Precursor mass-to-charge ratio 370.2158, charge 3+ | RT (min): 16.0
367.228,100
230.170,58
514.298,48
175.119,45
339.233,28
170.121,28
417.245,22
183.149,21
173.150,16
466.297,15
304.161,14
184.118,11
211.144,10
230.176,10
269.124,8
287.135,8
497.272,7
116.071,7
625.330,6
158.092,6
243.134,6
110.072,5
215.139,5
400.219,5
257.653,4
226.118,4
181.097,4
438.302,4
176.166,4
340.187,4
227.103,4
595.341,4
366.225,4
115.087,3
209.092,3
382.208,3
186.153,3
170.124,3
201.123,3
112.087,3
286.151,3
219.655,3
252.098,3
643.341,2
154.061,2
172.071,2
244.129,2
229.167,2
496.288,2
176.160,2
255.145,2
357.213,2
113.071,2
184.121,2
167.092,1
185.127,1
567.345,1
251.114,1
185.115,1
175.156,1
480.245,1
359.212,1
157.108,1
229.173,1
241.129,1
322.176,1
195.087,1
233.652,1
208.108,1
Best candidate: [+229.1629]-HVEPLER 99%
Mods: a TMT 6/10/11-plex tag on the N-terminus
Bonds covered: 6 of 6
Stretches of unproven order: none
Peak identities: y(1) (175.119) | y(2) (304.161) | y(3) (417.245) | y(4) (514.298) | y(4) 2+ (257.653) | y(5) (643.341) | y(5) 2+ (322.176) | b(1) (367.228) | b(1) 2+ (184.118) | b(2) (466.297) | b(2) 2+ (233.652) | b(3) (595.341) | y(1)-H2O (157.108) | y(1)-NH3 (158.092) | y(2)-H2O (286.151) | y(2)-NH3 (287.135) | y(3)-NH3 (400.219) | y(4)-H2O (496.288) | y(4)-NH3 (497.272) | y(5)-H2O (625.330) | a(1) (339.233) | a(2) (438.302) | a(3) (567.345) | internal PL-CO (183.149) | internal EP-H2O (209.092) | internal PL (211.144) | internal LE-CO (215.139) | internal EP (227.103) | internal LE (243.134) | internal EPL (340.187) | Imm-H (110.072) | Imm-R-NH3 (112.087) | cleaved tag (230.170)

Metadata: This one is from Homo sapiens. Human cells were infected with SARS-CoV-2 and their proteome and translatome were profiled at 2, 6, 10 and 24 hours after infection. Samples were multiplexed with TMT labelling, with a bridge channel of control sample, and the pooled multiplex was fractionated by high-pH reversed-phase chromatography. Methanol/chloroform precipitation, urea lysis, LysC/trypsin digestion, C18 SepPak desalting, TMT labelling, pooling, high-pH reversed-phase fractionation (8 fractions); Q Exactive HF. Sample conditions: run type: fraction series; material: cells; fraction: 1. The proteins were cleaved with trypsin. Mass spectrometer Q Exactive HF, fragmentation HCD.